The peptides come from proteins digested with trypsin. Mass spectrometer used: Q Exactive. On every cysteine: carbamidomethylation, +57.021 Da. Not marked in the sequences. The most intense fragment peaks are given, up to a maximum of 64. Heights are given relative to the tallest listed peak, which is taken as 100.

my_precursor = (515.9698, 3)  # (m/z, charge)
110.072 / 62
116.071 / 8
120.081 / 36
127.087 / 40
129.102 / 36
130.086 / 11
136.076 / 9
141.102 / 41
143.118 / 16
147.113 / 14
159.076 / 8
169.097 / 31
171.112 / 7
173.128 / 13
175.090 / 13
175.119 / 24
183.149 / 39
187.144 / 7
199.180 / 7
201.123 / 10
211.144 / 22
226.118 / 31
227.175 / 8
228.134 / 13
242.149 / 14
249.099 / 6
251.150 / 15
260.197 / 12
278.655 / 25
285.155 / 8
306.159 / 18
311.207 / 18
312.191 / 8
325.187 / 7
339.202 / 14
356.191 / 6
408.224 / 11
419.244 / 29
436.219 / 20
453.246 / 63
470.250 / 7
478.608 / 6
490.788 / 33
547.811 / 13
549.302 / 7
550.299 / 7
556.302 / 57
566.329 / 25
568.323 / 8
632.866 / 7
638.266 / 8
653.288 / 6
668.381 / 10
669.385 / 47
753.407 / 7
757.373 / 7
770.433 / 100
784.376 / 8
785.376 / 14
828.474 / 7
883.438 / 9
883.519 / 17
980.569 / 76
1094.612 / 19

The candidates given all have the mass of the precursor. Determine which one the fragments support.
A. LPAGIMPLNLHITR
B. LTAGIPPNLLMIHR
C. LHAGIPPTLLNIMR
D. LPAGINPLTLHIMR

It is D, LPAGINPLTLHIMR.

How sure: firm, 99%
What each peak is:
110.072: imm(H)
141.102: PA-CO internal
143.118: GI-CO internal
169.097: PA internal
171.112: GI internal
175.119: y1
183.149: a2
211.144: b2
226.118: PAG internal
228.134: IN internal
242.149: AGI internal
251.150: LH internal
278.655: y4 2+
285.155: GIN internal
306.159: y2
311.207: a4
312.191: PLT internal
325.187: INP internal
339.202: b4
356.191: AGIN internal
419.244: y3
453.246: PAGIN internal
490.788: y8 2+
547.811: y9 2+
549.302: b6-NH3
550.299: PAGINP internal
556.302: y4
566.329: b6
632.866: y11 2+
668.381: y12 2+
669.385: y5
753.407: y6-NH3
770.433: y6
883.519: y7
980.569: y8
1094.612: y9